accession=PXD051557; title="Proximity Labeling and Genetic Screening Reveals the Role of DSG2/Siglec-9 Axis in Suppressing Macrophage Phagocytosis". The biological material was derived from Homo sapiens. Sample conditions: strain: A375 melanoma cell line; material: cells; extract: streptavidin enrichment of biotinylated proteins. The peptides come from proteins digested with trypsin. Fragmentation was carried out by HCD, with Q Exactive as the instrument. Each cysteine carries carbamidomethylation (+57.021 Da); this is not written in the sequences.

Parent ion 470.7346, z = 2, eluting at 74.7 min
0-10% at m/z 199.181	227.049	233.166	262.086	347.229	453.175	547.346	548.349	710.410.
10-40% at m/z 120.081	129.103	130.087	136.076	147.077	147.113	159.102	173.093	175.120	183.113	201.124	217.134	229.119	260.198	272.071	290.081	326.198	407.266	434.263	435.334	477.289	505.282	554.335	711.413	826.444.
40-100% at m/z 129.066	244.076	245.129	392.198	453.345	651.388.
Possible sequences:
* ECPFFIK (0.99)
Modified residues: only the fixed ones; Molecular formula: C45H65N9O11S; Monoisotopic mass: 939.4524 Da; Precursor mass error: +2.4 ppm; Intensity explained: 42%; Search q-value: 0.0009; Protein: Retinitis pigmentosa 9 protein (RP9, Q8TA86); Protein positions: 119-125; Residues the ladder does not order: E1-C2
What each peak is:
- 147.113: y1
- 260.198: y2
- 407.266: y3
- 554.335: y4
- 651.388: y5
- 326.198: y5++
- 290.081: b2
- 129.103: y1-H2O
- 130.087: y1-NH3
- 272.071: b2-H2O
- 262.086: a2
- 392.198: internal-PFF
- 505.282: internal-PFFI
- 120.081: immonium F